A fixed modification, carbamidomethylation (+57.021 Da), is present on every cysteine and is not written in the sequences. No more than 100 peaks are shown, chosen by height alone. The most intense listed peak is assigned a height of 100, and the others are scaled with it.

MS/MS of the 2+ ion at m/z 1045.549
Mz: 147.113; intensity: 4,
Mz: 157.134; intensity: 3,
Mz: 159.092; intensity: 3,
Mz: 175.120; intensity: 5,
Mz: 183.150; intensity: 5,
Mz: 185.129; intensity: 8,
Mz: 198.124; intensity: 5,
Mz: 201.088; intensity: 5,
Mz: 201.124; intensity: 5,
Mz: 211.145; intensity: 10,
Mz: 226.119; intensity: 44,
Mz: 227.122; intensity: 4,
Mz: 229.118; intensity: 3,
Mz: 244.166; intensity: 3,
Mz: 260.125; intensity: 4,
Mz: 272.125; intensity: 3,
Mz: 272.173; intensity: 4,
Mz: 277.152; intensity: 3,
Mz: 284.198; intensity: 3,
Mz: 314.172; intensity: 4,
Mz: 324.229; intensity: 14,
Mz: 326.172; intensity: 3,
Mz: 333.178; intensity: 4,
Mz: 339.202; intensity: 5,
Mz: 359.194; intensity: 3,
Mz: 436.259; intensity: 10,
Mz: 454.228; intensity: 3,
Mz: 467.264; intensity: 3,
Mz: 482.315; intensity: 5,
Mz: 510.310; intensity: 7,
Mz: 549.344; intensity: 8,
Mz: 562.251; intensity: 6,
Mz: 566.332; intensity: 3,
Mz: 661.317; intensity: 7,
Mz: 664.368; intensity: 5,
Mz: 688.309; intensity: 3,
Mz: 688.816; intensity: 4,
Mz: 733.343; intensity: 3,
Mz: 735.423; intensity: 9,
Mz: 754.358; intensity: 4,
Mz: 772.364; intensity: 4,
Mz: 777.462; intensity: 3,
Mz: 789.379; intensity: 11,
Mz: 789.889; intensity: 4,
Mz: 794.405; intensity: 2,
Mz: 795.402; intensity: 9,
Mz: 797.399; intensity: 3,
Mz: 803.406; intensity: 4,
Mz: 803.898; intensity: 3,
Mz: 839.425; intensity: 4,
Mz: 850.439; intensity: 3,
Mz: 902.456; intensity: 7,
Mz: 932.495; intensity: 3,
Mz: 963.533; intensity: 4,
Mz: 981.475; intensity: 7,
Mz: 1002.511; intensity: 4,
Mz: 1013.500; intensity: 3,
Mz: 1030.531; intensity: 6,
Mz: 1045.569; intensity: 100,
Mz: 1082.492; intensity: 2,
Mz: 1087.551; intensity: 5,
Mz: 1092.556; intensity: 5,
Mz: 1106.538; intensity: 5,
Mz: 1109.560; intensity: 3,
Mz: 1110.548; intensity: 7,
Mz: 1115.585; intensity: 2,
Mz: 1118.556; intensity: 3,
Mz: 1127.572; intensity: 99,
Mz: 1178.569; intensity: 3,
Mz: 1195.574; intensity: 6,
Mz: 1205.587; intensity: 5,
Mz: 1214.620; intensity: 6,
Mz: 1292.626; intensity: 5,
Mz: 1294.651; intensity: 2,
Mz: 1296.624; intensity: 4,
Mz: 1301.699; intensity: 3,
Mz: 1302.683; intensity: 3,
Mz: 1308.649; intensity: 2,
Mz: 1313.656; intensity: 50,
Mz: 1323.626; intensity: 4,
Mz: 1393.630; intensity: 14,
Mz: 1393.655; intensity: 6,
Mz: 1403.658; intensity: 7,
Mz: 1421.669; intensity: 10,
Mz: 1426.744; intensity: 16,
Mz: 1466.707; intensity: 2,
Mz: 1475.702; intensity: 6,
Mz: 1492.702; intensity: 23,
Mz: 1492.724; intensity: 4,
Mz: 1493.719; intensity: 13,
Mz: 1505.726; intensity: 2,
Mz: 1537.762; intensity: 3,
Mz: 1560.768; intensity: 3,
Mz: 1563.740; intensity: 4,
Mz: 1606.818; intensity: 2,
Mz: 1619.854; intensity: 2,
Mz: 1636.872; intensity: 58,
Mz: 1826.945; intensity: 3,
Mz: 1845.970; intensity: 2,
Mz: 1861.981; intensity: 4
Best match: DLPQPLLWPQLQVNDGEK 99%
Modified residues: none | Elemental formula: C95H148N24O29 | Calculated monoisotopic mass: 2089.0844 Da | Bonds covered: 13 of 17 | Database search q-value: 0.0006
Explained peaks:
147.113: y1+
159.092: imm(W)
183.150: int LP-CO
198.124: int PQ-CO
201.124: a2+
211.145: int LP
226.119: int PQ
227.122: int PQ isotope
229.118: b2+
324.229: int PLL
326.172: b3+
333.178: y3+
339.202: int LPQ
436.259: int LPQP
454.228: b4+
467.264: int PQLQ
510.310: int PLLW
549.344: int PQPLL
562.251: y5+
566.332: int PQLQV
661.317: y6+
664.368: b6+
735.423: int PQPLLW
777.462: b7+
789.379: y7+
902.456: y8+
963.533: b8+
1013.500: y9-NH3+
1030.531: y9+
1109.560: y10-H2O+
1110.548: y10-NH3+
1127.572: y10+
1296.624: y11-NH3+
1313.656: y11+
1426.744: y12+
1619.854: y14-NH3+
1636.872: y14+
1861.981: y16+

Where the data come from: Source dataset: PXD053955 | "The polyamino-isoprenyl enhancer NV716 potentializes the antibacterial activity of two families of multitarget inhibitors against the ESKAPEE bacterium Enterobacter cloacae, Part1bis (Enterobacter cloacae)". Sample organism: Enterobacter cloacae. The sample: strain: ATCC 23355; material: cell lysate; extract: streptavidin enrichment of click-labelled proteins. Protease for the digest: trypsin. Acquisition was done on Q Exactive Plus. Fragments with a clear isotope pattern were recalculated as singly charged ions.